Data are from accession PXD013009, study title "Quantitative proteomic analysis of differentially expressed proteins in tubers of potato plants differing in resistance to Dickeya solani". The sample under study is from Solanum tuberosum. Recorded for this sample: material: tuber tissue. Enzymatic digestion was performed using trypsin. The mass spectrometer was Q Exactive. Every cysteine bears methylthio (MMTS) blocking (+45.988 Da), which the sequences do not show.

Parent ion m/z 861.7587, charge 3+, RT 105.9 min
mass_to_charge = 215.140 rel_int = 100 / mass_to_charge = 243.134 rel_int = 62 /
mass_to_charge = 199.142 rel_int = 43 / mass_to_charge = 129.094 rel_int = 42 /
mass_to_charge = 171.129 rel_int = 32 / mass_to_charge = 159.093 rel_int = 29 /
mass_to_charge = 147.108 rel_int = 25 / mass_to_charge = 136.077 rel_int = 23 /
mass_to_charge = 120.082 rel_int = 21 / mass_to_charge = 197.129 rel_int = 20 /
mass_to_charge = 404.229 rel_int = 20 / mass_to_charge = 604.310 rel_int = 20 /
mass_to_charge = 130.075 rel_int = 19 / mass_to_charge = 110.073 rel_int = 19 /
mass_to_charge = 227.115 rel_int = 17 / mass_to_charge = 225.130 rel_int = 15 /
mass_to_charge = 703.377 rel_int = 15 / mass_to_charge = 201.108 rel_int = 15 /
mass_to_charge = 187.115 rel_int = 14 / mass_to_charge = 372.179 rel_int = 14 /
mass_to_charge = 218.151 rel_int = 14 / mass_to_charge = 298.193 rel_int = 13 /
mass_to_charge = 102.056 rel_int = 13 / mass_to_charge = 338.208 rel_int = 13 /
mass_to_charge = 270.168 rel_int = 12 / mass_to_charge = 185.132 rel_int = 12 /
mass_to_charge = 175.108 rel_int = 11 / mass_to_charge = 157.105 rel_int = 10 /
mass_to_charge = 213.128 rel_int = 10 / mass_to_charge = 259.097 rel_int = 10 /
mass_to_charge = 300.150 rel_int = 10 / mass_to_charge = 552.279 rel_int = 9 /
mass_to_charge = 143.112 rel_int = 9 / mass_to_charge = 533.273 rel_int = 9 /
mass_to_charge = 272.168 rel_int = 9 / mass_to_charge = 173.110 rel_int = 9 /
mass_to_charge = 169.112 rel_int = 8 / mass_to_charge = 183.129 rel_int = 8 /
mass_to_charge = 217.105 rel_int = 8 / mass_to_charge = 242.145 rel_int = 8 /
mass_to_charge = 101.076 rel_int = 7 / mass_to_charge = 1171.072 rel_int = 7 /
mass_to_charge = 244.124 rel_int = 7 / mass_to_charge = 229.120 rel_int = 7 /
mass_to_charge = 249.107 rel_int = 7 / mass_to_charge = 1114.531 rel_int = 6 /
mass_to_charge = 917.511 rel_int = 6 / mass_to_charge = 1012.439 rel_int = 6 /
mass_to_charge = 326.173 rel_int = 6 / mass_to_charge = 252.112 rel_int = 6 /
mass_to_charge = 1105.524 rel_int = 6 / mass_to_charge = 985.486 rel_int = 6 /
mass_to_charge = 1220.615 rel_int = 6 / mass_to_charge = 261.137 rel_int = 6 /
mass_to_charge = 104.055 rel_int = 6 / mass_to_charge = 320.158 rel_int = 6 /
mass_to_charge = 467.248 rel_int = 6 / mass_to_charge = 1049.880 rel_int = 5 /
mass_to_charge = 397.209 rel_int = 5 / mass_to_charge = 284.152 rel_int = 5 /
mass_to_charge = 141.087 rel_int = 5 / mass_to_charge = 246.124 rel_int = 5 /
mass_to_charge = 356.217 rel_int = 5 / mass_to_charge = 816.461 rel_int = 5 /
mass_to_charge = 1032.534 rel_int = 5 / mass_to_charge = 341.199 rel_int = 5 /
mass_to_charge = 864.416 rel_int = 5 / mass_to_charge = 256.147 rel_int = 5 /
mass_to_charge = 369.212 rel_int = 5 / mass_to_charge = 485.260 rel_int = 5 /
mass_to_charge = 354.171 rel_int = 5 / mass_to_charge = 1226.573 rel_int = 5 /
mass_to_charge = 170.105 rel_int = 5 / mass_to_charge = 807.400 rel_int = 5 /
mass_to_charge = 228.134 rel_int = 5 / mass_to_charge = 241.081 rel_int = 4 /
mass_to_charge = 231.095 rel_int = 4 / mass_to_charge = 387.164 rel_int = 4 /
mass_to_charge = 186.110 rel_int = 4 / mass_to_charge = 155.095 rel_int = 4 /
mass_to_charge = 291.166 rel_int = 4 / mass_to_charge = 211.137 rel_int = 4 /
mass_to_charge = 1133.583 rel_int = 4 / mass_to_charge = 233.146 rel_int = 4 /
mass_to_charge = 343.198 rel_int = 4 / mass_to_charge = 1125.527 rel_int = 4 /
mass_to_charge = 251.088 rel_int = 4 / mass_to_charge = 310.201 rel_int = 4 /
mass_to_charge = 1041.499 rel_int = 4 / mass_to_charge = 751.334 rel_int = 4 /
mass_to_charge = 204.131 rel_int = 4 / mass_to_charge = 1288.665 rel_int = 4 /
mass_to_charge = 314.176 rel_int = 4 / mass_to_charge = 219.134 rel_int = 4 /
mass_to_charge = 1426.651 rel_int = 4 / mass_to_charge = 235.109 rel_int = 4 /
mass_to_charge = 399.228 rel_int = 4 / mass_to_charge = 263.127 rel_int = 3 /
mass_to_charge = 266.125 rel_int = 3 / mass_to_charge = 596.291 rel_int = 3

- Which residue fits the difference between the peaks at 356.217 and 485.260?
  Observed 129.043, residue mass 129.043, matched to glutamate (E).

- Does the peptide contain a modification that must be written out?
  Nope.

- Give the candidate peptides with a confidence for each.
  EILEELENHQQSTDTLVAEWAK
Probability correct: 99%

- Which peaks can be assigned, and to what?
  218.15 is y2, 404.23 is y3, 533.27 is y4, 604.31 is y5, 703.38 is y6, 816.46 is y7, 917.51 is y8, 1032.53 is y9, 1133.58 is y10, 1220.62 is y11, 807.40 is y14++, 864.42 is y15++, 985.49 is y17++, 1114.53 is y19++, 1171.07 is y20++, 243.13 is b2, 356.22 is b3, 485.26 is b4, 1041.50 is y18-NH3++, 1105.52 is y19-H2O++, 338.21 is b3-H2O, 467.25 is b4-H2O, 596.29 is b5-H2O, 102.06 is a1, 215.14 is a2, 372.18 is int LEE, 387.16 is int AEW, 110.07 is imm(H), 159.09 is imm(W)

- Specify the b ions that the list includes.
  b2, b3 and b4.

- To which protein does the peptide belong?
  3-hydroxyisobutyryl-CoA hydrolase (KY290_026618, A0ABQ7UWZ0), residues 251 to 272.

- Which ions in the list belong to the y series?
  y2, y3, y4, y5, y6, y7, y8, y9, y10, y11, y14, y15, y17, y19 and y20.